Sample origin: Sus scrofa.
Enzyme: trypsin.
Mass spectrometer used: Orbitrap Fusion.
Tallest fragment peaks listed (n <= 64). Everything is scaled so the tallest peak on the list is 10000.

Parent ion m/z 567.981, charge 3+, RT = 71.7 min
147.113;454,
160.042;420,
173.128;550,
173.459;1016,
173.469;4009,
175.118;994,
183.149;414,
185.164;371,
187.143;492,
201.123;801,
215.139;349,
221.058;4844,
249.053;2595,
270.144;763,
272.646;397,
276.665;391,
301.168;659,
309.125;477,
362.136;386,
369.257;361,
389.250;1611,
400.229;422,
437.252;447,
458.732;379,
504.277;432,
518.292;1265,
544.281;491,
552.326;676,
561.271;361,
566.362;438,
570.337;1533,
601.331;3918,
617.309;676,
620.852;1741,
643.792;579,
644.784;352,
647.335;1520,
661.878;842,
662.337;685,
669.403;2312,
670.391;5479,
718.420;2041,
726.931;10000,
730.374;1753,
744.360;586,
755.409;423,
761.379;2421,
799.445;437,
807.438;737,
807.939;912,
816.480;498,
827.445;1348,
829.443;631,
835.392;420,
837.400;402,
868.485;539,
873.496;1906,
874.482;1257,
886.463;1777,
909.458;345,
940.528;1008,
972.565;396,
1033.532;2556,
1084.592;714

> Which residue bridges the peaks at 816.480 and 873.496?
Subtraction gives 57.016, which matches the residue mass of glycine (G) (57.021).

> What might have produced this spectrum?
RALQTVFGVEPDLTR, probability 0.99

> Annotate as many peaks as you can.
175.118: y1, 276.665: b5-H2O(2+), 301.168: y5(2+), 389.250: y3, 400.229: b7-NH3(2+), 437.252: b8(2+), 504.277: y4, 552.326: b5-H2O, 570.337: b5, 601.331: y5, 669.403: b6, 730.374: y6, 755.409: b14-H2O(2+), 799.445: b7-NH3, 816.480: b7, 829.443: y7, 873.496: b8, 886.463: y8, 972.565: b9, 1033.532: y9

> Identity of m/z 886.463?
The peak at m/z 886.463 is assigned to y8, which represents the last 8 residues (GVEPDLTR), charge 1+.

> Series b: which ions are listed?
b5, b6, b7, b8 and b9.

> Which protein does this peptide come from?
Cytosolic non-specific dipeptidase (CNDP2, F1SNL7), residues 399 to 413; it is shared, with other genes numbering 2.

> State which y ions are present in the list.
y1, y3, y4, y5, y6, y7, y8 and y9.